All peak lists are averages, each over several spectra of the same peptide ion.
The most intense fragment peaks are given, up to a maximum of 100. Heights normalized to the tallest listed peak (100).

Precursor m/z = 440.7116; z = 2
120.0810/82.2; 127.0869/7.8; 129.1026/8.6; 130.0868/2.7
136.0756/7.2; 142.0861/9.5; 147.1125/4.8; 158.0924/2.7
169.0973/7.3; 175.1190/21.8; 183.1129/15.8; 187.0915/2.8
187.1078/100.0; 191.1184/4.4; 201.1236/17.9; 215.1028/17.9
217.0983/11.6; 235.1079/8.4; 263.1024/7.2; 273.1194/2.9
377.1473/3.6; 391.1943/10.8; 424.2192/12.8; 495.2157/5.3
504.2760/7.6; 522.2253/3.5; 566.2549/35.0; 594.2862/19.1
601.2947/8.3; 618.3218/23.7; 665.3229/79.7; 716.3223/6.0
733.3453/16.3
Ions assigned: [(120.0810, "immonium F"), (618.3218, "y5"), (175.1190, "y1"), (733.3453, "y6"), (391.1943, "y3"), (235.1079, "a2"), (601.2947, "y5-NH3"), (504.2760, "y4"), (263.1024, "b2"), (716.3223, "y6-NH3"), (377.1473, "b3"), (273.1194, "y2-NH3"), (158.0924, "y1-NH3")]
Peptide call: FDNLTDR (prob. 99%)
Modified residues: none
Monoisotopic mass: 879.4086 Da
Taxon: Escherichia coli

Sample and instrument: The biological source of the sample is Escherichia coli. For these spectra the fragmentation method was HCD.